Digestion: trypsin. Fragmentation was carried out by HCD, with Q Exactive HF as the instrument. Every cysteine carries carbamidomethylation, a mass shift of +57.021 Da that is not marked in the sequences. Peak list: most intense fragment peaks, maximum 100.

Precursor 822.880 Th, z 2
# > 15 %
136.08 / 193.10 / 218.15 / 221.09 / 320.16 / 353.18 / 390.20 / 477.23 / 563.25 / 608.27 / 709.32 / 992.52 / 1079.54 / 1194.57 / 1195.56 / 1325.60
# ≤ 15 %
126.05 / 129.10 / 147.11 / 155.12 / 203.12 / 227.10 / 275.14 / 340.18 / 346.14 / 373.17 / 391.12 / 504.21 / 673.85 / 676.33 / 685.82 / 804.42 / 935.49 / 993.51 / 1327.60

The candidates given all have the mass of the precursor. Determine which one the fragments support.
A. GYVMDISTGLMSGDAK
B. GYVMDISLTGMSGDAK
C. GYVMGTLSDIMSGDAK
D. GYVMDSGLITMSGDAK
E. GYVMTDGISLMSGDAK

D fits best. Count of matched b and y ions: 10 for A, 10 for B, 9 for C, 13 for D and 9 for E.

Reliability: secure
Peak assignments:
147.11	y1+
218.15	y2+
390.20	y4+
477.23	y5+
608.27	y6+
709.32	y7+
935.49	y9+
992.52	y10+
1079.54	y11+
1194.57	y12+
1325.60	y13+
221.09	b2+
320.16	b3+
129.10	y1-H2O+
373.17	y4-NH3+
193.10	a2+
346.14	internal VMD
136.08	immonium Y